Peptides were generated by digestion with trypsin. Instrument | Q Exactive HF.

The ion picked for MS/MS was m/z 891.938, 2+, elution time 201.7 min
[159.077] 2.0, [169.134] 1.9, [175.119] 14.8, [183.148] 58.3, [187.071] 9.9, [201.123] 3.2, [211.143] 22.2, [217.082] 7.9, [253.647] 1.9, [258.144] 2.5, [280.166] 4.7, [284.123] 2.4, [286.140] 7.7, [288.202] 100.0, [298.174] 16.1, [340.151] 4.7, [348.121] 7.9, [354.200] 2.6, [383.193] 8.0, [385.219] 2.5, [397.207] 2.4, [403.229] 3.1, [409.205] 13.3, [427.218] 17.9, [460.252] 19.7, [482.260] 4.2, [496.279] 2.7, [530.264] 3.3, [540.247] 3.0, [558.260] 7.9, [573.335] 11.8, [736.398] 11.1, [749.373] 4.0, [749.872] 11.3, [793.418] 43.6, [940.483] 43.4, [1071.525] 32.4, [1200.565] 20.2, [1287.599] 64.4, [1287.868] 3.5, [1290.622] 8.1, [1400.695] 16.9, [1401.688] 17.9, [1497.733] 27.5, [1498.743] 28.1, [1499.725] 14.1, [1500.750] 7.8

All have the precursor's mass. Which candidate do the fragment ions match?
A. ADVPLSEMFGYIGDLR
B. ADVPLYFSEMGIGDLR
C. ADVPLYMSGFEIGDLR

A
The counts of b and y ions that match are 18 for A, 13 for B and 13 for C.

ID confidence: very strong
Explained peaks:
175.119	y1
288.202	y2
403.229	y3
460.252	y4
573.335	y5
736.398	y6
793.418	y7
940.483	y8
1071.525	y9
1200.565	y10
1287.599	y11
1400.695	y12
1497.733	y13
749.373	y13++
187.071	b2
286.140	b3
383.193	b4
496.279	b5
385.219	y3-H2O
159.077	a2
258.144	a3
183.148	int(PL-CO)
201.123	int(LS)
211.143	int(PL)
217.082	int(SE)
280.166	int(PLS-H2O)
298.174	int(PLS)
348.121	int(SEM)
427.218	int(PLSE)
558.260	int(PLSEM)
1401.688	y12 M+1
1498.743	y13 M+1